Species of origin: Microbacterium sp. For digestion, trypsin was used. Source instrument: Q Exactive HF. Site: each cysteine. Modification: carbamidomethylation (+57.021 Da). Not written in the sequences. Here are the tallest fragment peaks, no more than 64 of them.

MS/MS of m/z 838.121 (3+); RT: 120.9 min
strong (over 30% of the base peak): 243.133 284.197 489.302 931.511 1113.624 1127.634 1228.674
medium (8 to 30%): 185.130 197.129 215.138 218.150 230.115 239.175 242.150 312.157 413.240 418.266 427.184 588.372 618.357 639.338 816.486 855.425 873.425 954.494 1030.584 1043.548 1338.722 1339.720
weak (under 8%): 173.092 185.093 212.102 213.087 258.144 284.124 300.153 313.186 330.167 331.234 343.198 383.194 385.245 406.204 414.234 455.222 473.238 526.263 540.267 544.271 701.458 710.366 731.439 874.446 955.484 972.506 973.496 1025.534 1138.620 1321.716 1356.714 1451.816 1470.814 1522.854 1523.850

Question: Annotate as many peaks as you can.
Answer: 218.15: y2, 331.23: y3, 418.27: y4, 489.30: y5, 588.37: y6, 701.46: y7, 816.49: y8, 931.51: y9, 1030.58: y10, 1127.63: y11, 1228.67: y12, 1356.71: y13, 284.20: b3, 413.24: b4, 873.43: b10, 972.51: b11, 1043.55: b12, 1338.72: y13-H2O, 1339.72: y13-NH3, 1451.82: y14-H2O, 1522.85: y15-H2O, 1523.85: y15-NH3, 855.43: b10-H2O, 954.49: b11-H2O, 1025.53: b12-H2O, 1138.62: b13-H2O, 385.25: a4, 173.09: internal-TA, 185.13: internal-AL, 197.13: internal-PV, 212.10: internal-QT-H2O, 215.14: internal-LE-CO, 230.12: internal-QT, 242.15: internal-LQ, 243.13: internal-LE, 258.14: internal-VAS, 312.16: internal-PVD, 313.19: internal-ALQ, 330.17: internal-LES, 343.20: internal-LQT, 414.23: internal-ALQT, 427.18: internal-PVDD, 540.27: internal-PVDDL, 639.34: internal-PVDDLV

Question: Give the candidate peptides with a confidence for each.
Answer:
  GLLESSGGTAVALQTPVDDLVASLAK - 99%

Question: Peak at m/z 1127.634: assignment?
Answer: The signal at m/z 1127.634 is annotated y11: the last 11 residues (PVDDLVASLAK), charge 1+.